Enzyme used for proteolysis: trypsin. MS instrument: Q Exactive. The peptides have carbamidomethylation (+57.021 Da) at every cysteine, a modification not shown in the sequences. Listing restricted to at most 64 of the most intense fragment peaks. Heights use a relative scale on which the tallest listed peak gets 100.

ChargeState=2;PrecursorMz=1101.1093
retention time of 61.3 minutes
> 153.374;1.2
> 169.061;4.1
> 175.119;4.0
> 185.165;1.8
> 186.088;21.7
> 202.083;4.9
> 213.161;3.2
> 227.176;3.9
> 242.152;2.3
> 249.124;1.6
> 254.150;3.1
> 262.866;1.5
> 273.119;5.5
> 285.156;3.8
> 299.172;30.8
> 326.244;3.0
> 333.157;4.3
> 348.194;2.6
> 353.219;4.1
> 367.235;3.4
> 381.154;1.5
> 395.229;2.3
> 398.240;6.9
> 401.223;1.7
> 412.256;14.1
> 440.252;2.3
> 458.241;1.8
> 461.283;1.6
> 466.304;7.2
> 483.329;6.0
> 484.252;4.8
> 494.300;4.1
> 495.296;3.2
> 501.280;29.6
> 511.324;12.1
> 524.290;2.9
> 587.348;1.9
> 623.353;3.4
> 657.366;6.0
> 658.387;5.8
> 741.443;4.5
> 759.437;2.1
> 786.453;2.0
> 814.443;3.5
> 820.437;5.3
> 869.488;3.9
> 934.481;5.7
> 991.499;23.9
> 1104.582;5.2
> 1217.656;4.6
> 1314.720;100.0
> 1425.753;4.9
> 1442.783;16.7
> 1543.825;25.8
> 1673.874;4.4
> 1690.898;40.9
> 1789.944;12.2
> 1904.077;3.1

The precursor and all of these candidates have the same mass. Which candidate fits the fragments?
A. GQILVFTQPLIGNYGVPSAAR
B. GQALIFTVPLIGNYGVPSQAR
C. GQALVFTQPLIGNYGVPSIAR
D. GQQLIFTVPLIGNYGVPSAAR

Result: A, GQILVFTQPLIGNYGVPSAAR. Number of matched b and y ions: 18 for A, 4 for B, 2 for C and 10 for D.

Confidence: 0.99
Matched peaks:
169.061	b2-NH3
175.119	y1
185.165	LV-CO internal
186.088	b2
213.161	LV internal
227.176	IL internal
242.152	QI internal
249.124	FT internal
254.150	GVP internal
285.156	IGN internal
299.172	b3
326.244	ILV internal
348.194	VFT internal
395.229	b4-NH3
398.240	LIGN internal
412.256	b4
440.252	TQPL internal
483.329	a5
484.252	y5-NH3
494.300	b5-NH3
495.296	PLIGN internal
501.280	y5
511.324	b5
657.366	y7
658.387	b6
759.437	b7
820.437	y8
869.488	b8-H2O
934.481	y9
991.499	y10
1104.582	y11
1217.656	y12
1314.720	y13
1425.753	y14-NH3
1442.783	y14
1543.825	y15
1673.874	y16-NH3
1690.898	y16